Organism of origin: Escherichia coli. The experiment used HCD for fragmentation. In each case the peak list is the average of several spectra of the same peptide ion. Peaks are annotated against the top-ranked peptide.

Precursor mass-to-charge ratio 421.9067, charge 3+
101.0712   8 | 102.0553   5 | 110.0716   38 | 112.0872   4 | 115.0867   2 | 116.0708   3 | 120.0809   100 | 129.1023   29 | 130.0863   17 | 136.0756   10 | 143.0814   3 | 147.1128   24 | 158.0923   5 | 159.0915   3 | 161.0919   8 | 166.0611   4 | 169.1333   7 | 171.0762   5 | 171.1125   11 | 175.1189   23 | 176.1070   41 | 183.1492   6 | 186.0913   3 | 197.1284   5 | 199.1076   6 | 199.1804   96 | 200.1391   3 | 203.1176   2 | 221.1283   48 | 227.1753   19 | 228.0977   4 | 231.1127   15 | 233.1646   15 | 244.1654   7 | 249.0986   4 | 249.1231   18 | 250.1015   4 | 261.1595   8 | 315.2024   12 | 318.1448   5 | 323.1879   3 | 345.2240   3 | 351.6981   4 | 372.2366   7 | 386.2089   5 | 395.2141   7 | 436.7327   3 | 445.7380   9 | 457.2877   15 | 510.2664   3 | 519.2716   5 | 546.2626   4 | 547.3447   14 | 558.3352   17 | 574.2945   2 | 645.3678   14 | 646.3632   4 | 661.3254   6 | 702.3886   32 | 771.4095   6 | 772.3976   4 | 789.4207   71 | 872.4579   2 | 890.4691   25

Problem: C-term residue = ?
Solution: K, lysine.

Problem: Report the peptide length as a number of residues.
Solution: 12 residues long.

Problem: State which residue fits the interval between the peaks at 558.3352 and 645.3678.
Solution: A gap of 87.0326 fits serine (S), residue mass 87.0320.

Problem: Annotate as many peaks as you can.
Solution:
ion	m/z
y1	147.1128
y2	244.1654
y4	457.2877
y5	558.3352
y6	645.3678
y6++	323.1879
y7	702.3886
y7++	351.6981
y8	789.4207
y8++	395.2141
y9	890.4691
y9++	445.7380
y10++	519.2716
b2	227.1753
y1-H2O	129.1023
y1-NH3	130.0863
y8-H2O	771.4095
y8-NH3	772.3976
y8-H2O++	386.2089
y9-H2O	872.4579
y9-H2O++	436.7327
y10-H2O++	510.2664
a2	199.1804
int FT-CO	221.1283
int FT-H2O	231.1127
int IF-CO	233.1646
int FT	249.1231
int IF	261.1595
immonium R-NH3	112.0872
immonium F	120.0809
y6 isotope	646.3632

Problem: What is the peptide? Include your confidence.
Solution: {"IIFTSGSTGRPK": 0.99}

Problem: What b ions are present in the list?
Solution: b2.

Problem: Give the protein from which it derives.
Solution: Enterobactin synthase component F (entF, P11454), residues 600 to 611.

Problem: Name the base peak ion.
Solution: m/z 120.0809: immonium F, the immonium ion of phenylalanine.

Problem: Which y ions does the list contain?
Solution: y1, y2, y4, y5, y6, y7, y8, y9 and y10.